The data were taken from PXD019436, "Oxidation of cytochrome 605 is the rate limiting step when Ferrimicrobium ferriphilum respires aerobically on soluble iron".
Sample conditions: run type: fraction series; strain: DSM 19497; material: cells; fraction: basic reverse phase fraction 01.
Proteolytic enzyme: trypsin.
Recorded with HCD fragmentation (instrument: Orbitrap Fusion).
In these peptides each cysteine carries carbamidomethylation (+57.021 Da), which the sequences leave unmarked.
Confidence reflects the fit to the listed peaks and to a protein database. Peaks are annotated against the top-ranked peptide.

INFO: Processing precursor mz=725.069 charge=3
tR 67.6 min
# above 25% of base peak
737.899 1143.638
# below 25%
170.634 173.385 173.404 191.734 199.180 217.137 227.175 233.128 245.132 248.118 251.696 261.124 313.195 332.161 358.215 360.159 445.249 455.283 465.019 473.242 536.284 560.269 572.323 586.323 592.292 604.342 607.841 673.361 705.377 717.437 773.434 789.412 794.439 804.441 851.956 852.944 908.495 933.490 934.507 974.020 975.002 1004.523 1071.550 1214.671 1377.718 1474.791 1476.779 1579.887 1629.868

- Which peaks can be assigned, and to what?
  199.18 (a2); 217.14 (int. LM-CO); 227.18 (b2); 233.13 (int. PY-CO); 245.13 (int. LM); 261.12 (int. PY); 332.16 (int. PYA); 358.22 (b3); 360.16 (int. MLD); 473.24 (int. LMLD); 572.32 (y10²⁺); 586.32 (b5); 604.34 (y5); 607.84 (y11²⁺); 737.90 (y13²⁺); 794.44 (y14²⁺); 851.96 (y15²⁺); 908.50 (y16²⁺); 974.02 (y17²⁺); 1143.64 (y10); 1474.79 (y13)

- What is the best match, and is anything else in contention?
  ILMLDIPYAPSELIEATKR (99%)

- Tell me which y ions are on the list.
  y5, y10, y11, y13, y14, y15, y16 and y17.

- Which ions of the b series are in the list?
  b2, b3 and b5.

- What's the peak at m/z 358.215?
  At m/z 358.215: b3, corresponding to the first 3 residues (ILM), charge 1+.

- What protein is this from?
  Branched-chain-amino-acid aminotransferase (ilvE2, A0A0D8FYL4), residues 67 to 85.